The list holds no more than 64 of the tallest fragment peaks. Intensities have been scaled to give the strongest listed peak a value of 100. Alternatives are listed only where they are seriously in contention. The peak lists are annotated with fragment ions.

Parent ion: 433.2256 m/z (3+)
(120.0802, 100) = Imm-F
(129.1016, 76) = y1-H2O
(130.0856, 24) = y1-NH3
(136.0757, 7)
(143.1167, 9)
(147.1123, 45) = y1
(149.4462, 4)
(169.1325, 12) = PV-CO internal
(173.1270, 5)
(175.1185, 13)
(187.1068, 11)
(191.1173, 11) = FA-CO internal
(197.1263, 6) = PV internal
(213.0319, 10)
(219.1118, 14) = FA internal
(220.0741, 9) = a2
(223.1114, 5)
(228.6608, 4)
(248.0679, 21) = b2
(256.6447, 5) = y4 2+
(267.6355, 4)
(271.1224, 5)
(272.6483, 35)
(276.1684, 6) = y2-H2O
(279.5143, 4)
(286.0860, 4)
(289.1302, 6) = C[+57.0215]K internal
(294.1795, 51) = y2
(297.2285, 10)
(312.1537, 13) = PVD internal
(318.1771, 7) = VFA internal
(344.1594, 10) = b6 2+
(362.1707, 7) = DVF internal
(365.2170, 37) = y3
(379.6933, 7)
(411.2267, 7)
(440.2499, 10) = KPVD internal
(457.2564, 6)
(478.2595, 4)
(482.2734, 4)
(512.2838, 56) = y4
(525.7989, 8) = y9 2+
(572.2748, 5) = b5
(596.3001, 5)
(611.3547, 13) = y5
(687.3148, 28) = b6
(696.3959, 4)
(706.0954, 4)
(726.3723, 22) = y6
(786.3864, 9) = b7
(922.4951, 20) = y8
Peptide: SC[+57.0215]KPVDVFAFK
Est. probability: 99%
Molecular formula: C60H92N14O16S | Precursor mass error: +1.0 ppm | Protein match: MOSC domain-containing protein (CELE_F53E10.1, P91321) | Neutral mass: 1296.655 Da | Residues the ladder does not order: S1-C2, P4-V5

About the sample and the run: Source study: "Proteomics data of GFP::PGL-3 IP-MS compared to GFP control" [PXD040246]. The specimen is from Caenorhabditis elegans. Sample details: material: embryos; treatment: heat stress (26 °C); extract: GFP-Trap immunoprecipitation. The protease used was trypsin. Instrument = Orbitrap Exploris 480; fragmentation = HCD.